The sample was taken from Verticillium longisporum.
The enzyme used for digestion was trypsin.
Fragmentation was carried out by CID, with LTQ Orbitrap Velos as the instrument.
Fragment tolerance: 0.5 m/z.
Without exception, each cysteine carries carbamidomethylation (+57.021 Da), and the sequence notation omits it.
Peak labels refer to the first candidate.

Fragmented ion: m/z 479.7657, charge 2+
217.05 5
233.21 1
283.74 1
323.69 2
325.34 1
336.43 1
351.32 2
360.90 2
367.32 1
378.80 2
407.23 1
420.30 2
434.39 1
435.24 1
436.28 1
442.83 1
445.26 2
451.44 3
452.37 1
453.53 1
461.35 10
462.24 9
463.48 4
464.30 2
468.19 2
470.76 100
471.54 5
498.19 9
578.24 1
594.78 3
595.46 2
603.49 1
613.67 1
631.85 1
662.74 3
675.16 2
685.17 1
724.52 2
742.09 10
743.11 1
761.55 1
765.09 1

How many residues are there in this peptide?
Residues: 9.

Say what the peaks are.
217.05 y2, 461.35 y4, 470.76 precursor-18(2+), 498.19 b5, 742.09 b7, 743.11 b7 iso1

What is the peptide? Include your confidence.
{"SPVTIPFPT": "almost certain, 98%"}

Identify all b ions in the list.
b5 and b7.

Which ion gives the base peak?
The peak at m/z 470.76 is the ion precursor-18(2+), which here means the whole peptide after loss of water.

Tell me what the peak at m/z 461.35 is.
The ion y4 accounts for m/z 461.35: the last 4 residues (PFPT), charge 1+.

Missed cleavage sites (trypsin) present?
Zero.